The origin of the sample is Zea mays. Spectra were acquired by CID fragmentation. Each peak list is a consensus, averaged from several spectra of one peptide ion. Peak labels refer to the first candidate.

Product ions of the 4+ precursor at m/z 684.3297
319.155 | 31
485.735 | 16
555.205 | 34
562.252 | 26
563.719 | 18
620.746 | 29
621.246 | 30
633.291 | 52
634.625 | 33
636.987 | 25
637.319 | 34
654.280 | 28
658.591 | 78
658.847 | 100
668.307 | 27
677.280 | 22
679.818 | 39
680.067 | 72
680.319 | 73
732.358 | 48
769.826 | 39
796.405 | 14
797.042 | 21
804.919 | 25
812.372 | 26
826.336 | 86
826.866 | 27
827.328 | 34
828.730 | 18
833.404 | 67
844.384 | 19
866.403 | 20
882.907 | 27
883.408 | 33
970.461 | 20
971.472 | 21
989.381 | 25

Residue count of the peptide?
Its length is 25 residues.

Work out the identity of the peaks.
319.155 y3 +N(+0.98)GK; 562.252 y5 +GW; 633.291 y6 +A; 732.358 y7 +V; 833.404 y8 +T; 970.461 y9 +H; 485.735 y9²⁺; 804.919 y15²⁺; 636.987 y17³⁺ +YH; 866.403 y24³⁺; 555.205 b5; 654.280 b6 +V; 989.381 b9 +GDY; 563.719 b10²⁺ +H; 620.746 b11²⁺ +N; 677.280 b12²⁺ +L; 769.826 b14²⁺ +QG; 882.907 b16²⁺ +IL; 634.625 b17³⁺ +H; 668.307 b18³⁺ +T; 844.384 b23³⁺; 796.405 y15-NH3²⁺; 679.818 precursor-H2O⁴⁺; 680.067 precursor-NH3⁴⁺; 621.246 b11²⁺ 13C; 637.319 y17³⁺ 13C; 680.319 precursor-NH3⁴⁺ 13C; 883.408 b16²⁺ 13C; 971.472 y9 13C

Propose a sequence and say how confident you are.
- HDSTNVGDYHNLQGILHTVAGWN(+0.98)GK, probability 99%

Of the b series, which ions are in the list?
b5, b6, b9, b10, b11, b12, b14, b16, b17, b18 and b23.

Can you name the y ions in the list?
y3, y5, y6, y7, y8, y9, y15, y17 and y24.

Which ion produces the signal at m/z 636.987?
That peak, m/z 636.987, is y17³⁺: the last 17 residues (YHNLQGILHTVAGWNGK), charge 3+.